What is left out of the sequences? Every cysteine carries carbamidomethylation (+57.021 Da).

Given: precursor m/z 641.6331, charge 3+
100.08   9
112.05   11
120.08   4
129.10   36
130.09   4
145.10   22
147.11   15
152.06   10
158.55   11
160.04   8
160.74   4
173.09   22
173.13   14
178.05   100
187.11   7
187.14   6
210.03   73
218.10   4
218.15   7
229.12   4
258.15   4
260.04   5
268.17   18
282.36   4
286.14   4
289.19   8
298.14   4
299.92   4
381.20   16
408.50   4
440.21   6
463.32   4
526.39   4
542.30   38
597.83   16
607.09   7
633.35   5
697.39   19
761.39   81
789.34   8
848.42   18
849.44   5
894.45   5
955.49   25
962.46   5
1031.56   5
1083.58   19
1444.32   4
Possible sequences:
#1 ATIDGLENM(+15.99)NSPEM(+15.99)VAAK (good, 90%)
Chemical formula: C78H131N21O31S2
Monoisotopic mass: 1921.8761 Da
Mass error: +0.7 ppm
Bonds covered: 7 of 17
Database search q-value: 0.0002
Protein: Small ribosomal subunit protein uS5 (rpsE, P0A7W3)
Taxon: Escherichia coli
Measured neutral mass: 1921.877 Da
Order not shown by the fragments: A1-T2, I3-M9, P12-V15
Fragment ions:
100.08   9 (?)
112.05   11 (?)
120.08   4 (?)
129.10   36 (y1-H2O)
130.09   4 (y1-NH3)
145.10   22 (y3^2)
147.11   15 (y1)
152.06   10 (?)
158.55   11 (?)
160.04   8 (?)
160.74   4 (?)
173.09   22 (b2)
173.13   14 (?)
178.05   100 (?)
187.11   7 (?)
187.14   6 (?)
210.03   73 (?)
218.10   4 (?)
218.15   7 (y2)
229.12   4 (?)
258.15   4 (?)
260.04   5 (?)
268.17   18 (b3-H2O)
282.36   4 (?)
286.14   4 (internal IDG)
289.19   8 (y3)
298.14   4 (?)
299.92   4 (?)
381.20   16 (y7^2)
408.50   4 (?)
440.21   6 (b5-H2O)
463.32   4 (?)
526.39   4 (?)
542.30   38 (?)
597.83   16 (?)
607.09   7 (?)
633.35   5 (?)
697.39   19 (y7-CH4SO)
761.39   81 (y7)
789.34   8 (?)
848.42   18 (y8)
849.44   5 (?)
894.45   5 (?)
955.49   25 (?)
962.46   5 (y9)
1031.56   5 (?)
1083.58   19 (?)
1444.32   4 (?)

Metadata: Sample source (organism): Escherichia coli. The sample: strain: chi1488 (minicell-producing); material: minicells (cell poles); extract: anti-GFP pull-down of MS2-GFP-bound RNA, on-bead tryptic digest. Protease for the digest: trypsin. Acquisition instrument: Q Exactive Plus. Note that fragments of known charge are reported as if singly charged.